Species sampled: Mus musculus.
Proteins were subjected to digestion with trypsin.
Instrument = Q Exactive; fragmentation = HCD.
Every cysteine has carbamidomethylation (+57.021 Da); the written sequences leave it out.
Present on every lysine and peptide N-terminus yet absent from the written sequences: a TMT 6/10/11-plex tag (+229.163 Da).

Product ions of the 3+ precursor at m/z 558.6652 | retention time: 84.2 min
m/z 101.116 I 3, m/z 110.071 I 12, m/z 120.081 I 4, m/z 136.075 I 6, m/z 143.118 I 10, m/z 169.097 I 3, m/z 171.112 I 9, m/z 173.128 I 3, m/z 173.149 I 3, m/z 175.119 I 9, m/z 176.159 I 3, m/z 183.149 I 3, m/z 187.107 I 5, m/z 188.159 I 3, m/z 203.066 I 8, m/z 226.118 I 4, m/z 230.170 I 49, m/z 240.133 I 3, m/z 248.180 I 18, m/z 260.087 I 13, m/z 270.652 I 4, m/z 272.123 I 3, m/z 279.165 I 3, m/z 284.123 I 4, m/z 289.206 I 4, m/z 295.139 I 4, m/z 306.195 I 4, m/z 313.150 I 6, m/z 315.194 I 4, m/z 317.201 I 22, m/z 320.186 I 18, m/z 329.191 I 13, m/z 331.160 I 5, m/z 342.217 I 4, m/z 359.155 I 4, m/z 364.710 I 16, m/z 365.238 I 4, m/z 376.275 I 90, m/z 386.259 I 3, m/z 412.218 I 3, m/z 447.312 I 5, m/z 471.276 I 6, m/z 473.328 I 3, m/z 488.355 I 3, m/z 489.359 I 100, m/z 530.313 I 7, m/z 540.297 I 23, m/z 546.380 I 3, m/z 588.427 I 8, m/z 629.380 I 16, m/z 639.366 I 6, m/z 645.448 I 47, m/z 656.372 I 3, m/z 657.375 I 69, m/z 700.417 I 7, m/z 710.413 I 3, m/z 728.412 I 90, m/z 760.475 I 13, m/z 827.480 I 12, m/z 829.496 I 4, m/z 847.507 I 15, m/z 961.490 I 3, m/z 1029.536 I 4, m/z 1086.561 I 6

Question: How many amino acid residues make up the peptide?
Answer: Residue count: 13.

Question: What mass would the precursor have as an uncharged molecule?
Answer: 1672.974 Da, calculated as (m/z − 1.00728) × 3.

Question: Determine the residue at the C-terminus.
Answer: It is lysine (K).

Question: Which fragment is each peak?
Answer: internal-VA-CO 143.118, internal-SV-H2O 169.097, internal-VA 171.112, internal-SV 187.107, internal-SN(+0.98) 203.066, tag ion 230.170, internal-SN(+0.98)G 260.087, internal-N(+0.98)GV 272.123, a1 289.206, b1 317.201, internal-VSN(+0.98)G 359.155, y1 376.275, a2 386.259, internal-PGSVA 412.218, b3 471.276, y2 489.359, b4-H2O 540.297, y3 588.427, a5 629.380, b5-H2O 639.366, y4 645.448, b5 657.375, a6 700.417, b6 728.412, y5 760.475, b7 827.480, y6-H2O 829.496, y6 847.507, b9 1029.536, b10 1086.561

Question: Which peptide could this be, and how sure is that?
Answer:
1) SPGSVAVSN(+0.98)GVIK [99%]

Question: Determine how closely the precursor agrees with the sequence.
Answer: Calculated m/z 558.6661 implies an error of -1.6 ppm.

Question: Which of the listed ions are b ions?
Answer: b1, b3, b5, b6, b7, b9 and b10.

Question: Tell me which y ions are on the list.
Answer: y1, y2, y3, y4, y5 and y6.